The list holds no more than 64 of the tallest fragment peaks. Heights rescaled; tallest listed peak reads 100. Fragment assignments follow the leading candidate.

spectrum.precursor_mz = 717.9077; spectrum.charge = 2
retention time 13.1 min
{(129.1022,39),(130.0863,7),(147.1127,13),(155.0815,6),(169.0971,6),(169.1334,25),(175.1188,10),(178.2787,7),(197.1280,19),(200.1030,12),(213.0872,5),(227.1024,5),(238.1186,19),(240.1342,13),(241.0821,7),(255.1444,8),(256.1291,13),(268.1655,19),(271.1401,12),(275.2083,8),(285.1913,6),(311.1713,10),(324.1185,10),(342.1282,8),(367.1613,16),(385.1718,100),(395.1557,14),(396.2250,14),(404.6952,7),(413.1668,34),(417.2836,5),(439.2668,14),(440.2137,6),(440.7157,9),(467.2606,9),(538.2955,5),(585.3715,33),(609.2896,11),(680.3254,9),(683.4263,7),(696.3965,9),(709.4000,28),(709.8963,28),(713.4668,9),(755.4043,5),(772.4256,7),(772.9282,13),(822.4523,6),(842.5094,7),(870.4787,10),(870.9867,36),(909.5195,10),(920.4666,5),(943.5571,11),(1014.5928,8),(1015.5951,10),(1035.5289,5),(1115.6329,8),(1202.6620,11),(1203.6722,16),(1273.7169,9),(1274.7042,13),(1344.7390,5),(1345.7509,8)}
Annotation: y1 (175.1188), y2-NH3 (255.1444), y5 (585.3715), parent-NH3++ (709.4000), parent-NH3++ isotope (709.8963)
Match: QLERPEPLVTPR
ID confidence: 0.60
Other contenders: none
Precursor neutral mass: 1433.801 Da

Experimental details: Source organism: Mus musculus. Sample conditions: material: chromatoid body from testis; genotype: Smg6 germ-cell conditional knockout (Ngn3-Cre); extract: DDX4 immunoprecipitation (chromatoid body isolation). Protease for the digest: trypsin. Mass spectrometer: LTQ Orbitrap Elite. Fragmentation method: HCD.